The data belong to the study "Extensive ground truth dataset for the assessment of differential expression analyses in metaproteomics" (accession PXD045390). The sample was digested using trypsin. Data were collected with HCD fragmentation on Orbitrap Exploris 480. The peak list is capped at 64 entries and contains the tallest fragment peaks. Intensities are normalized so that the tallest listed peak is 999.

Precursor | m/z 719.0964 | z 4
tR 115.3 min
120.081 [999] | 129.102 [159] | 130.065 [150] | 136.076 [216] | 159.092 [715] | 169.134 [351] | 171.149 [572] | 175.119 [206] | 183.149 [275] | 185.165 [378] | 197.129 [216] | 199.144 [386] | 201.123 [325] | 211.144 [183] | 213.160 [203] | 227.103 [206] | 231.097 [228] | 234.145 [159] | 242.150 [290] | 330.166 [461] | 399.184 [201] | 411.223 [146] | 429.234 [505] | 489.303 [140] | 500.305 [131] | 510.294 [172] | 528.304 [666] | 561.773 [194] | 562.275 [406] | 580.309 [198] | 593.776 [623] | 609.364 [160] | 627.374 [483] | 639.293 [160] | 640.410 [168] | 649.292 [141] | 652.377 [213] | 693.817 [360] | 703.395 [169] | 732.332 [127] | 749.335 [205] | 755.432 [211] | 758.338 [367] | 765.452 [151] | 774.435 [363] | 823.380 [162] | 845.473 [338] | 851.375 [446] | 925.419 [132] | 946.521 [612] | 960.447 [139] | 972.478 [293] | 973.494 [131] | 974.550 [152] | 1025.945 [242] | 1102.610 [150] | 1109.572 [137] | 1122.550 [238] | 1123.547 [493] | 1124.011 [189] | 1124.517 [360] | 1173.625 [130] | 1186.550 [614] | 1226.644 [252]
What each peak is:
120.08	imm F
136.08	imm Y
159.09	imm W
169.13	int VP-CO
171.15	a2
175.12	y1
197.13	int VP
199.14	b2
201.12	int VT
227.10	int EP
231.10	int TE
330.17	int VTE
399.18	int PVSD
411.22	b4-H2O
429.23	b4
500.31	a5
510.29	b5-H2O
528.30	b5
580.31	y4
593.78	y9++
609.36	b6-H2O
627.37	b6
649.29	y10-H2O++
693.82	y11++
732.33	int PVSDFW
749.34	y12-H2O++
758.34	y12++
851.38	y13++
960.45	y7
1025.95	y16++
1124.01	y18++
1124.52	y18++ isotope
1186.55	y9
Suggested sequence: VVTEVVPVSDFWEAEPEHQDYLER
Confidence: 99%
Other possibilities: none in contention
Formula: C130H189N31O43 | Monoisotopic mass: 2872.3556 Da | Precursor mass error: +0.3 ppm | Share of listed intensity explained: 61% | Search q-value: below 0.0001 | Neutral mass: 2872.356 Da | Residues whose order the peaks leave open: T3-E4, P7-V8, S9-F11, A14-E15, P16-E17, H18-D20, Y21-E23
Likely interfering peptide: IQTIAIDPEAGVTAADVAAISK (3+), giving y2 234.15, b2 242.15, y5 489.30, y7 703.40, b7 755.43, y8 774.44, y9 845.47, y10 946.52, y12 1102.61